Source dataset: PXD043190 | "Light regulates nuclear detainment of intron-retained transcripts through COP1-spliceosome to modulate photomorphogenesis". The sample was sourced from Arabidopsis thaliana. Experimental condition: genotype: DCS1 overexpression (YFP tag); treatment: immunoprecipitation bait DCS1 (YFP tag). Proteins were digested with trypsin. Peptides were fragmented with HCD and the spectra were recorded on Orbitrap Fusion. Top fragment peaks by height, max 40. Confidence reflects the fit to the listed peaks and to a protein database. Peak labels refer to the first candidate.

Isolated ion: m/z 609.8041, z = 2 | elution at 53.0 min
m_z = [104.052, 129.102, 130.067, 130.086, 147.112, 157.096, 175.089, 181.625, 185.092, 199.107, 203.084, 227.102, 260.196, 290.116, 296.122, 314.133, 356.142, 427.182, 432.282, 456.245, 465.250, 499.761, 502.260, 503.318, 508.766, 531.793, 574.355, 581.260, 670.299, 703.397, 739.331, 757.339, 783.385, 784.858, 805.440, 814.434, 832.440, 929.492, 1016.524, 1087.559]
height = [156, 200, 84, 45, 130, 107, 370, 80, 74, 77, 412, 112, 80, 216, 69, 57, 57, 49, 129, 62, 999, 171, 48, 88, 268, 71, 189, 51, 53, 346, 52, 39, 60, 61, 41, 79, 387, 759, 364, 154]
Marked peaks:
- 147.112: y(1) +K
- 260.196: y(2) +L
- 432.282: y(4) +TA
- 503.318: y(5) +A
- 574.355: y(6) +A
- 703.397: y(7) +E
- 832.440: y(8) +E
- 929.492: y(9) +P
- 465.250: y(9)++
- 1016.524: y(10) +S
- 508.766: y(10)++
- 1087.559: y(11) +A
- 203.084: b(2) +MA
- 290.116: b(3) +S
- 129.102: y(1)-H2O
- 130.086: y(1)-NH3
- 814.434: y(8)-H2O
- 456.245: y(9)-H2O++
- 499.761: y(10)-H2O++
- 175.089: a(2)
- 157.096: int SP-CO
- 185.092: int SP
- 199.107: int PE-CO
- 227.102: int PE
- 296.122: int SPE-H2O
- 314.133: int SPE
- 356.142: int PEE
- 427.182: int PEEA
- 104.052: M immonium
Best candidate: MASPEEAATALK, probability 0.99
Chemical formula: C51H87N13O19S
Calculated mass: 1217.5962 Da
Mass error: -2.1 ppm
Bond coverage: 10 of 11
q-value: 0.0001